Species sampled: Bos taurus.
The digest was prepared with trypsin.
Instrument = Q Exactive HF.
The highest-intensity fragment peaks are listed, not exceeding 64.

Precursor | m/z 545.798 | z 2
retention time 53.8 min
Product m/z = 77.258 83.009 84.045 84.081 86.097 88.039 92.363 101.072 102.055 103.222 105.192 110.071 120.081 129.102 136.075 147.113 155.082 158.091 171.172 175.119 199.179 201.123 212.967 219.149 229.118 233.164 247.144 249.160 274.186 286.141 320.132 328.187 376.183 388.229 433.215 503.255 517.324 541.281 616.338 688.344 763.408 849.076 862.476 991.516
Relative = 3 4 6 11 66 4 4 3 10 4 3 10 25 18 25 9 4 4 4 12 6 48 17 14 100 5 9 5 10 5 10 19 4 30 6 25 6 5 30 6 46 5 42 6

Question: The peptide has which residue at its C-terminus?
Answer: Arginine, i.e. R.

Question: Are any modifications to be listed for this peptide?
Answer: No modifications to list.

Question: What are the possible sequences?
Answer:
1) VEVFLDGGVR [very strong, 99%]

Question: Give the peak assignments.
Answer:
immonium E-H2O 84.05
immonium L/I 86.10
immonium D 88.04
immonium E 102.06
immonium F 120.08
y1-NH3 158.09
y1 175.12
a2 201.12
internal VF-CO 219.15
b2 229.12
internal VF 247.14
y2 274.19
internal LDG 286.14
b3 328.19
internal EVF 376.18
y4 388.23
y5 503.26
y6 616.34
y7 763.41
y8 862.48
y9 991.52

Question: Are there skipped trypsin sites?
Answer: Missed sites: 0.